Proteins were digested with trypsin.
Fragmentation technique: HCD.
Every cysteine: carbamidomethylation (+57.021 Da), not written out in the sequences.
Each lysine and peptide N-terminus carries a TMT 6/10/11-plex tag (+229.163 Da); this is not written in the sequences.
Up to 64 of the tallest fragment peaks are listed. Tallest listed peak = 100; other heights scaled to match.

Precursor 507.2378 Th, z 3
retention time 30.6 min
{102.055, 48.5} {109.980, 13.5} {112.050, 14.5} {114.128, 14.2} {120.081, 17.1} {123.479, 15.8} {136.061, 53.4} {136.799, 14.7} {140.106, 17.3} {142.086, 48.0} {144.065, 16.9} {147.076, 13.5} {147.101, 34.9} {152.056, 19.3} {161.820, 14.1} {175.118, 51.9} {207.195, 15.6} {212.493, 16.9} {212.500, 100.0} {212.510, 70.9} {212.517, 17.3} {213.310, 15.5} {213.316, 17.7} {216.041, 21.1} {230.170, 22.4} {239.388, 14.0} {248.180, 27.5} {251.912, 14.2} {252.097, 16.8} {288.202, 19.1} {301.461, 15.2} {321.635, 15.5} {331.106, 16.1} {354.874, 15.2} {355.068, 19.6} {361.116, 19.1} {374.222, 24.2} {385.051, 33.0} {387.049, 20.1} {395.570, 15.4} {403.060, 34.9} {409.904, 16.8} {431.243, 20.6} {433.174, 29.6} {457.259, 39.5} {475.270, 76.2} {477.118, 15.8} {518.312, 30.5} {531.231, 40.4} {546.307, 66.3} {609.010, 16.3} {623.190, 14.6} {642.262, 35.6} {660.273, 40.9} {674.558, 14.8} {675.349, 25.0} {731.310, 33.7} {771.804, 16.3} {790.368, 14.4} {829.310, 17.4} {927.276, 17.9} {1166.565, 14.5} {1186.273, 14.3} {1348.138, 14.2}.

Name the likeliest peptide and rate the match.
GSTAENAEY(ph)LR
Confidence: 0.99

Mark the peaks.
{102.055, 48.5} [imm E] {109.980, 13.5} [none] {112.050, 14.5} [none] {114.128, 14.2} [none] {120.081, 17.1} [none] {123.479, 15.8} [none] {136.061, 53.4} [none] {136.799, 14.7} [none] {140.106, 17.3} [none] {142.086, 48.0} [none] {144.065, 16.9} [none] {147.076, 13.5} [none] {147.101, 34.9} [none] {152.056, 19.3} [none] {161.820, 14.1} [none] {175.118, 51.9} [y1] {207.195, 15.6} [none] {212.493, 16.9} [none] {212.500, 100.0} [none] {212.510, 70.9} [none] {212.517, 17.3} [none] {213.310, 15.5} [none] {213.316, 17.7} [none] {216.041, 21.1} [imm Y(ph)] {230.170, 22.4} [intact tag] {239.388, 14.0} [none] {248.180, 27.5} [none] {251.912, 14.2} [none] {252.097, 16.8} [none] {288.202, 19.1} [y2] {301.461, 15.2} [none] {321.635, 15.5} [y4-H2O++] {331.106, 16.1} [none] {354.874, 15.2} [none] {355.068, 19.6} [none] {361.116, 19.1} [none] {374.222, 24.2} [b2] {385.051, 33.0} [none] {387.049, 20.1} [none] {395.570, 15.4} [none] {403.060, 34.9} [none] {409.904, 16.8} [none] {431.243, 20.6} [none] {433.174, 29.6} [none] {457.259, 39.5} [b3-H2O] {475.270, 76.2} [b3] {477.118, 15.8} [none] {518.312, 30.5} [a4] {531.231, 40.4} [y3] {546.307, 66.3} [b4] {609.010, 16.3} [none] {623.190, 14.6} [none] {642.262, 35.6} [y4-H2O] {660.273, 40.9} [y4] {674.558, 14.8} [none] {675.349, 25.0} [b5] {731.310, 33.7} [y5] {771.804, 16.3} [none] {790.368, 14.4} [none] {829.310, 17.4} [none] {927.276, 17.9} [none] {1166.565, 14.5} [none] {1186.273, 14.3} [none] {1348.138, 14.2} [none].

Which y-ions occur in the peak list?
y1, y2, y3, y4 and y5.

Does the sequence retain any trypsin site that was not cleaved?
No missed cleavages.